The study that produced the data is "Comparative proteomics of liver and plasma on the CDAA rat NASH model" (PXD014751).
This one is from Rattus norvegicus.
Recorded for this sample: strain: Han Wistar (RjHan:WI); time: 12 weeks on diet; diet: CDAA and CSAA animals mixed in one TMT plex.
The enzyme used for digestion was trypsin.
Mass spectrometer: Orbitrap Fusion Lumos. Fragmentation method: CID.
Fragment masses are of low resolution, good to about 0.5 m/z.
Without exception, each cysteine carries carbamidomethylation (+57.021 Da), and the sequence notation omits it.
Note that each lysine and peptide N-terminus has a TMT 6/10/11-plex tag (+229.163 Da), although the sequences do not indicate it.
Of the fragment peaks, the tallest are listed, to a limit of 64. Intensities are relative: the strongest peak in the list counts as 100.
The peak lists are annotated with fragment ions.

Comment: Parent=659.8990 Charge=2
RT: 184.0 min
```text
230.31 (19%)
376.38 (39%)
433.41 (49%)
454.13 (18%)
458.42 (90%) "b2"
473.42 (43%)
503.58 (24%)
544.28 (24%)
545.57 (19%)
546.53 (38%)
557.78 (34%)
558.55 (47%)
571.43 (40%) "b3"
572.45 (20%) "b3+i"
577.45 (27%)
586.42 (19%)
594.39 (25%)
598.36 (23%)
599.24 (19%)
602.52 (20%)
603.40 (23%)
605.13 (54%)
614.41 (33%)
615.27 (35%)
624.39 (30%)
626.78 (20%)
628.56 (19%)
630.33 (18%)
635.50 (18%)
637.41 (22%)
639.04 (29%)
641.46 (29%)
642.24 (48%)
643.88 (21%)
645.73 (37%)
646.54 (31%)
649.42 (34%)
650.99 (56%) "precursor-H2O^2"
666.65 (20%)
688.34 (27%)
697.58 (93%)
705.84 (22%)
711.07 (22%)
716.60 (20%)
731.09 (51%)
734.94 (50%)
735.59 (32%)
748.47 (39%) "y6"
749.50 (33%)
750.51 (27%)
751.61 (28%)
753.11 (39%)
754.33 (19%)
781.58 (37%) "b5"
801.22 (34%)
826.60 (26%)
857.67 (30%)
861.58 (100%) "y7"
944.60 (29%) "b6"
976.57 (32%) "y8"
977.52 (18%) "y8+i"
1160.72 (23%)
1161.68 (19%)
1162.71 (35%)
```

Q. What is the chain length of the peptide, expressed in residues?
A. A total of 9 residues.

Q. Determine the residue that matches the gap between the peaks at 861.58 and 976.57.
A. Gap of 114.99 observed, consistent with residue mass 115.03 for aspartate (D).

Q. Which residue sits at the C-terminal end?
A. R, that is, arginine.

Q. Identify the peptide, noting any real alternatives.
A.
#1 LDLPIYVTR (99%)

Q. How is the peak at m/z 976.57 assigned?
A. mz=976.57; ion=y8; description=the last 8 residues (DLPIYVTR), charge 1+